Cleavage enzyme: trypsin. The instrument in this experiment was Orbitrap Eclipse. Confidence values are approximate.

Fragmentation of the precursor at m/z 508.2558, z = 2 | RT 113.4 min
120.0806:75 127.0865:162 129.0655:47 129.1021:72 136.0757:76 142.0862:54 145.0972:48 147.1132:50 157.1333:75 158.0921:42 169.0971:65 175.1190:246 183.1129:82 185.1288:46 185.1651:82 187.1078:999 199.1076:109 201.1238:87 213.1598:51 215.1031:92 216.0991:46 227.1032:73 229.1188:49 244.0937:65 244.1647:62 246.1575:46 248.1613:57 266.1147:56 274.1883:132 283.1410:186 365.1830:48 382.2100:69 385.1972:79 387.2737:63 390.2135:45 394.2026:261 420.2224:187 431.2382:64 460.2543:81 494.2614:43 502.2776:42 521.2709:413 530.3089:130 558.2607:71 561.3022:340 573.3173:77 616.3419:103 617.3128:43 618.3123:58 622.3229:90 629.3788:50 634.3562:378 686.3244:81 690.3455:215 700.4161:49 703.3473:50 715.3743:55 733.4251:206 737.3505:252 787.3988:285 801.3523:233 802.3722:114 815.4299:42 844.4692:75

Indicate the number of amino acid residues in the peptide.
Peptide length = 9 residues.

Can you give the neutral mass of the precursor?
The calculation (m/z − 1.00728) × 2 returns 1014.497 Da.

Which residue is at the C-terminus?
Arginine, symbol R.

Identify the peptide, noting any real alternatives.
IDPETGEVR, 0.99

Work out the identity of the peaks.
y_1 175.1190 | y_2 274.1883 | y_4 460.2543 | y_5 561.3022 | y_6 690.3455 | y_7 787.3988 | y_7^2 394.2026 | b_2 229.1188 | y_1-NH3 158.0921 | y_7-H2O^2 385.1972 | a_2 201.1238
Apparently also in the isolation window: GAADAVVAANR/2 at m/z 507.77, with b_2 129.0655 | y_4 431.2382 | y_5 530.3089 | y_6 629.3788 | y_7 700.4161